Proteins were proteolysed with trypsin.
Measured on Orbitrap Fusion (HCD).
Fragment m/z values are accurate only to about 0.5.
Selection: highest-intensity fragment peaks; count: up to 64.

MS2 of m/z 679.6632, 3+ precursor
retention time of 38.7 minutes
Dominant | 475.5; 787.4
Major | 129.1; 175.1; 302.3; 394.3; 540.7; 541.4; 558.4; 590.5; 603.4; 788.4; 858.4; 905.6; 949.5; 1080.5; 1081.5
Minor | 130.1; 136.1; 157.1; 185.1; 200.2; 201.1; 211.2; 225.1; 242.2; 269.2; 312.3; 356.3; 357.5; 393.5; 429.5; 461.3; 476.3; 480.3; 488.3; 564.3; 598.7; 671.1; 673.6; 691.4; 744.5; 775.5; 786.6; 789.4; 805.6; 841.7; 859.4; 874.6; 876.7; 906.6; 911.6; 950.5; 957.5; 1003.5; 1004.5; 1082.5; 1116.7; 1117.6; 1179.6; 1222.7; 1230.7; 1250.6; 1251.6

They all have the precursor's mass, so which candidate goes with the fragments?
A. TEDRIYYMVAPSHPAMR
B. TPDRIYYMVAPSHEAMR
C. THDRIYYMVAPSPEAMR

Option C, THDRIYYMVAPSPEAMR. Ion matches (b and y): 1 for A, 2 for B and 18 for C.

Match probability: 0.99
Peak identities:
175.1  y(1)
603.4  y(5)
302.3  y(5)(2+)
787.4  y(7)
858.4  y(8)
429.5  y(8)(2+)
957.5  y(9)
312.3  b(5)(2+)
949.5  b(7)
475.5  b(7)(2+)
1080.5  b(8)
540.7  b(8)(2+)
1179.6  b(9)
590.5  b(9)(2+)
1250.6  b(10)
157.1  y(1)-H2O
211.2  a(2)
1222.7  a(10)
136.1  Imm-Y
788.4  y(7)+i
859.4  y(8)+i
950.5  b(7)+i
1081.5  b(8)+i